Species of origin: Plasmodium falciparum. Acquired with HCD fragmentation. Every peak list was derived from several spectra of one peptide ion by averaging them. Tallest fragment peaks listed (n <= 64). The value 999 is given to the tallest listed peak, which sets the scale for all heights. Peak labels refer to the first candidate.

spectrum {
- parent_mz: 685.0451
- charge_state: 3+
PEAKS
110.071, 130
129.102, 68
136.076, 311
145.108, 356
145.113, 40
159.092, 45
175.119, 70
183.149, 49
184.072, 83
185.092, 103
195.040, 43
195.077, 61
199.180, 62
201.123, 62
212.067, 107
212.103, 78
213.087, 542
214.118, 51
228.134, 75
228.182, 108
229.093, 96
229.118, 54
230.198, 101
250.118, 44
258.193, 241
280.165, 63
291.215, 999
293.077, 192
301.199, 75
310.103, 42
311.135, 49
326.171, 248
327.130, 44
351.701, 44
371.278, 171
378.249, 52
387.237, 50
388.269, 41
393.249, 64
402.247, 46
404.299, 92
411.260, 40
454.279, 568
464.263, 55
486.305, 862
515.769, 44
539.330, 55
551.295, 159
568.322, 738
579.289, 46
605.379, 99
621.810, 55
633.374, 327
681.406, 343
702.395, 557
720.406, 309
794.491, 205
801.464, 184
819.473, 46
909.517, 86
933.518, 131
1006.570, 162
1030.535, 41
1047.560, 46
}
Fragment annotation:
291.215,y1
454.279,y2
568.322,y3
681.406,y4
794.491,y5
909.517,y6
1006.570,y7
258.193,b1
371.278,b2
486.305,b3
633.374,b4
720.406,b5
819.473,b6
933.518,b7
1047.560,b8
551.295,y3-NH3
702.395,b5-H2O
801.464,b6-H2O
1030.535,b8-NH3
230.198,a1
605.379,a4
185.092,int. PD-CO
201.123,int. ID-CO
212.103,int. NP
213.087,int. PD
214.118,int. VN
228.134,int. IN
229.093,int. NN
229.118,int. ID
326.171,int. PDL
327.130,int. NPD
136.076,Y immonium
145.108,whole tag
Best candidate: [iTRAQ4plex]-IIDFSVNNPDLINYK[iTRAQ4plex] (confidence 99%)
Chemical formula: C89[13C]6H149N21[15N]2O27 | Monoisotopic mass: 2052.1135 Da | Explained intensity: 81% | Order taken from the database: none